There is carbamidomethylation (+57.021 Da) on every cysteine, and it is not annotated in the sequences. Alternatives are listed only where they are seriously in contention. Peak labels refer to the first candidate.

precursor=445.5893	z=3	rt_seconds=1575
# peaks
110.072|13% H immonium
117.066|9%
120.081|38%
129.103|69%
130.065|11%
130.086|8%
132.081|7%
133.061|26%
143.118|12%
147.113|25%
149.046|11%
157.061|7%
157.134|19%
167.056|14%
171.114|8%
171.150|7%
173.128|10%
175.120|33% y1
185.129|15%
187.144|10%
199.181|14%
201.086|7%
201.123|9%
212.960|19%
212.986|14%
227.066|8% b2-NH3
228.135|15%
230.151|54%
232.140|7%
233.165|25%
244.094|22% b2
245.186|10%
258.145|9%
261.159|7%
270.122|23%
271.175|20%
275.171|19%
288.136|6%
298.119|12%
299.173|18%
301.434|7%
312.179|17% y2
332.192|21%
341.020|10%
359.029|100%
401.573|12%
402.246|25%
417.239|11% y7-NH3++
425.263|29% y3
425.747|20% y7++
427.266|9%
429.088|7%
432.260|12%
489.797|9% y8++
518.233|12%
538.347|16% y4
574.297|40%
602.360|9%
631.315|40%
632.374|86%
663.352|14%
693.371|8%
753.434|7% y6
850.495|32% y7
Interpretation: DQLKPSQLLHR
Conf.: 99%
Other contenders: none
PTMs: none
Theoretical neutral mass: 1333.7466 Da
Precursor mass error: -0.4 ppm
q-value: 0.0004
From protein: Dysferlin isoform X1 (dysf, A0A8M9QH25)
Residues: 1727-1737
Organism: Danio rerio
Measured neutral mass: 1333.746 Da

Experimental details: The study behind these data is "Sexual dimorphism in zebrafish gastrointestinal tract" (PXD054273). Taxonomy: Danio rerio. GI tract homogenized in 1% SDS with sonication; proteins run ~2 cm into 12% SDS-PAGE, in-gel reduction, alkylation and trypsin digestion; peptides extracted with formic acid/acetonitrile; label-free LC-MS/MS on Q Exactive HF. Sample conditions: material: gastrointestinal tract. The proteins had been digested by trypsin. Run on Q Exactive HF, fragmented with HCD.